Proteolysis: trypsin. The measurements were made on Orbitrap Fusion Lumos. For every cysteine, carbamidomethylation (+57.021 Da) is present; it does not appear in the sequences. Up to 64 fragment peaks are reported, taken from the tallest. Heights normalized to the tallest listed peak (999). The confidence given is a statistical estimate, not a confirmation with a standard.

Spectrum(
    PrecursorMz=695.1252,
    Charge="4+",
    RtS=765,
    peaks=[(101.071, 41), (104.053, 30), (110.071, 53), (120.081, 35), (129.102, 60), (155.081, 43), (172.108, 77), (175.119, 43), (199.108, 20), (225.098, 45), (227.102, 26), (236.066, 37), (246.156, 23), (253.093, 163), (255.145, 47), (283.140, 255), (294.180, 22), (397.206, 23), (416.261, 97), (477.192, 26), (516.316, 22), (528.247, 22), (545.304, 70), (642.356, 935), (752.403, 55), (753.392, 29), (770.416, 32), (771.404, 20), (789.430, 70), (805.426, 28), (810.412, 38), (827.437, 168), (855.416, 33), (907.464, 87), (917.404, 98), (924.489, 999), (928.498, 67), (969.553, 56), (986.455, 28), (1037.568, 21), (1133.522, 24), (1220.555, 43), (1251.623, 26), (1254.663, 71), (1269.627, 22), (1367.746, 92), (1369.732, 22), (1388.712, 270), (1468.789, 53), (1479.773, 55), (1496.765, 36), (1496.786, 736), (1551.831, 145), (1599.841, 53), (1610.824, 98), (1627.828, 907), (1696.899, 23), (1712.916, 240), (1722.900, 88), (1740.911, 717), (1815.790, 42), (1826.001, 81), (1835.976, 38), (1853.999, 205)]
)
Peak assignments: y9 (924.489), y6 (642.356), b14 (1627.828), b13 (1496.786), b15 (1740.911), PGQ internal (283.140), a15 (1712.916), b16 (1853.999), y8 (827.437), y4 (416.261), b12 (1367.746), b15-18 (1722.900), y9-17 (907.464), a16 (1826.001), b11 (1254.663), y5 (545.304), b8 (969.553), y7-18 (752.403), b13-17 (1479.773), a13 (1468.789), a14 (1599.841), y1 (175.119), PG internal (155.081), Imm-Q (101.071), b16-18 (1835.976), y8-17 (810.412), y7 (770.416), Imm-M (104.053), y7-17 (753.392), PE internal (227.102), PEAV internal (397.206), y2 (246.156), PGMLE internal (528.247), y10 (1037.568), PE-28 internal (199.108)
Candidates:
* KVQQELSRPGMLEMLLPGQPEAVAR, probability 99%
Modified residues: none
Theoretical neutral mass: 2776.4728 Da
Intensity explained: 79%
Backbone bonds with an ion: 14 of 24